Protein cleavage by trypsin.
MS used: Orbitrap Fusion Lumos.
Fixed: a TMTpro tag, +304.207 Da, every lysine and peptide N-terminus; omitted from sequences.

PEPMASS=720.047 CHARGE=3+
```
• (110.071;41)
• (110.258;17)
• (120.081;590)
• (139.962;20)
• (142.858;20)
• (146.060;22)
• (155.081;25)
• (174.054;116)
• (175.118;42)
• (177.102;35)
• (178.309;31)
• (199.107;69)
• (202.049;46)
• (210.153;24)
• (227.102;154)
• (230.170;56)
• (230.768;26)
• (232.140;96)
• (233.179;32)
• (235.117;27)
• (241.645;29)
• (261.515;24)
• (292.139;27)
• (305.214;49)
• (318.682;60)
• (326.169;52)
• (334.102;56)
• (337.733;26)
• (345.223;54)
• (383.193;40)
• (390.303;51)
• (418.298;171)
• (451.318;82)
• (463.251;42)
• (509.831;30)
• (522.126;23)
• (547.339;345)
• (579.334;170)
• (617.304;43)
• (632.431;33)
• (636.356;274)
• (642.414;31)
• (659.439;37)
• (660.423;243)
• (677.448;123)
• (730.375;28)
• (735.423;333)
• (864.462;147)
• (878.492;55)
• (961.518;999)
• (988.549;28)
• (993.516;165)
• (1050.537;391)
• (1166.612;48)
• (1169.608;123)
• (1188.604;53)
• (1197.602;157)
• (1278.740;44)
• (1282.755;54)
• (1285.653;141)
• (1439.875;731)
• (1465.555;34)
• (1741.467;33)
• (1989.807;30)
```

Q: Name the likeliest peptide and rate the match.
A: LEIW(diox)DGFPEVGPHIGR (strong)

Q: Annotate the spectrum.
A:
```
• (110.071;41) imm(H)
• (110.258;17) ?
• (120.081;590) imm(F)
• (139.962;20) ?
• (142.858;20) ?
• (146.060;22) ?
• (155.081;25) internal GP
• (174.054;116) ?
• (175.118;42) y1
• (177.102;35) ?
• (178.309;31) ?
• (199.107;69) internal PE-28
• (202.049;46) ?
• (210.153;24) ?
• (227.102;154) internal PE
• (230.170;56) ?
• (230.768;26) ?
• (232.140;96) y2
• (233.179;32) ?
• (235.117;27) internal PH
• (241.645;29) y4^2
• (261.515;24) ?
• (292.139;27) internal GPH
• (305.214;49) intact tag
• (318.682;60) y6^2
• (326.169;52) internal PEV
• (334.102;56) internal W(diox)D
• (337.733;26) ?
• (345.223;54) y3
• (383.193;40) internal PEVG
• (390.303;51) a1
• (418.298;171) b1
• (451.318;82) ?
• (463.251;42) ?
• (509.831;30) ?
• (522.126;23) ?
• (547.339;345) b2
• (579.334;170) y5
• (617.304;43) internal PEVGPH
• (632.431;33) a3
• (636.356;274) y6
• (642.414;31) b3-18
• (659.439;37) ?
• (660.423;243) b3
• (677.448;123) ?
• (730.375;28) ?
• (735.423;333) y7
• (864.462;147) y8
• (878.492;55) b4
• (961.518;999) y9
• (988.549;28) ?
• (993.516;165) b5
• (1050.537;391) b6
• (1166.612;48) ?
• (1169.608;123) a7
• (1188.604;53) ?
• (1197.602;157) b7
• (1278.740;44) ?
• (1282.755;54) ?
• (1285.653;141) ?
• (1439.875;731) ?
• (1465.555;34) ?
• (1741.467;33) ?
• (1989.807;30) ?
```